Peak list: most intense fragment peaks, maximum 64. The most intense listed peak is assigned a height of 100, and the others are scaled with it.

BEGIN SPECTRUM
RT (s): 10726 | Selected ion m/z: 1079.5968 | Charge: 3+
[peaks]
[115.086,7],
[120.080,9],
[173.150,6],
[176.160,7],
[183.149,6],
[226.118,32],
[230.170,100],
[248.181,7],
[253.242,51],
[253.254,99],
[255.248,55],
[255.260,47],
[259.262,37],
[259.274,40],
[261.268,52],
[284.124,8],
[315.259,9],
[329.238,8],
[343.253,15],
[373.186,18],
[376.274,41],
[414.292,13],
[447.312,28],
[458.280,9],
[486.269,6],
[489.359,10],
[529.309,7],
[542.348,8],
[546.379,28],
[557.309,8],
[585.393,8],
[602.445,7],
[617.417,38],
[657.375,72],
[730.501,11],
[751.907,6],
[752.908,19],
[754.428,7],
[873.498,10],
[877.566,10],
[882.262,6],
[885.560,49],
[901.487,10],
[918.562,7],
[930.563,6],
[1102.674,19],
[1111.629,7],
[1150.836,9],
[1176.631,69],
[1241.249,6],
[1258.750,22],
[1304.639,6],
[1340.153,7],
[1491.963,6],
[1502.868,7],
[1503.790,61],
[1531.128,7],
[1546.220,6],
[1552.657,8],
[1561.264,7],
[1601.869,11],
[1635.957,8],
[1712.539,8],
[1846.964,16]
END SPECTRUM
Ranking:
1. (tmt)-EVK(tmt)DMDIVDVNEAFAPQFLAVAK(tmt) (confidence 99%)
Elemental formula: C139[13C]12H241N30[15N]3O42S
Calculated mass: 3235.7771 Da
Matched intensity: 30%
Bonds covered: 10 of 22
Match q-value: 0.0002
Residues whose order the peaks leave open: E1-V2, K3-D4, M5-D6, I7-A15, P16-Q17
Matched peaks: imm F at 120.080, whole tag at 230.170, internal PQF at 373.186, y1 at 376.274, y2 at 447.312, b2 at 458.280, internal PQFL at 486.269, y3 at 546.379, internal PQFLA at 557.309, y4 at 617.417, y5 at 730.501, y6 at 877.566, b4 at 930.563, y8 at 1102.674, b6 at 1176.631

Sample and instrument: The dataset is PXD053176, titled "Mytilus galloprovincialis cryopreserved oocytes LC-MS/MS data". The analysed material came from Mytilus galloprovincialis. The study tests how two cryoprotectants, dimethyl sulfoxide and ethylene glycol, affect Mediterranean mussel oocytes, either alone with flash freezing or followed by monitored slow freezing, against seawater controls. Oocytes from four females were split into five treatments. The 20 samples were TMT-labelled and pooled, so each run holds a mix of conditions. Experimental condition: material: oocytes; multiplexed conditions: seawater control, DMSO 1.5 M, ethylene glycol 1.5 M, each cryoprotectant with flash freezing or monitored slow freezing; fraction: 5. For digestion, trypsin was used. The instrument used was LTQ Orbitrap Elite.